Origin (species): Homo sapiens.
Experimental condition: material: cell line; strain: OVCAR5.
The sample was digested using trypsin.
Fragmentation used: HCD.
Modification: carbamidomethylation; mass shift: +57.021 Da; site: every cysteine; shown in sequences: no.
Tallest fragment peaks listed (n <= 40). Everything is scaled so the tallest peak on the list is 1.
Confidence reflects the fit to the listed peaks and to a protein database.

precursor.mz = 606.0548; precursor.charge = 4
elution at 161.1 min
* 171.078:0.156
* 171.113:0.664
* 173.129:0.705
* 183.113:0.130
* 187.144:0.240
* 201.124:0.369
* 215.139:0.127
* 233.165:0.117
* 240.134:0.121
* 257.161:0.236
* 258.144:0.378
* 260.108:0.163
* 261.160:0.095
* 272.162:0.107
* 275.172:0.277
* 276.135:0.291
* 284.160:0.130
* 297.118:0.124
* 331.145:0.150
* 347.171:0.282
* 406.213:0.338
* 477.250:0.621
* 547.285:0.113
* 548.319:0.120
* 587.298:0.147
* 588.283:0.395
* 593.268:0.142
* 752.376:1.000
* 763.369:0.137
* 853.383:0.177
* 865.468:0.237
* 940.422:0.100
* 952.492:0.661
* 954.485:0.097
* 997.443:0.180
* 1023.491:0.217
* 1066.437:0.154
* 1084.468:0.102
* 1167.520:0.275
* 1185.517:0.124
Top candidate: AVTGYRDPYSGSTISLFQAMQK with an M+1 precursor (90%)
Mods: none
Molecular formula: C107H166N28O34S
Theoretical neutral mass: 2419.1842 Da
Source protein: Plectin (PLEC, Q15149)
Position in protein: 3569-3590
Residues whose order the peaks leave open: A1-V2, G4-D7, P8-Y9, S10-I14, F17-Q18, Q21-K22
Annotation: y6+ = 752.376, int(VT-CO) = 173.129, b2+ = 171.113, y8+ = 952.492, y4+ = 477.250, y5-NH3+ = 588.283, y2-NH3+ = 258.144, int(VT) = 201.124, y3+ = 406.213, int(FQ) = 276.135, int(FQA) = 347.171, y2+ = 275.172, int(TI-CO) = 187.144, y7+ = 865.468, y2-H2O+ = 257.161, b9+ = 1023.491, int(MQ) = 260.108, int(QAM) = 331.145, b7+ = 763.369, int(VT-H2O) = 183.113, int(TI) = 215.139, int(LF-CO) = 233.165, b3+ = 272.162, int(LF) = 261.160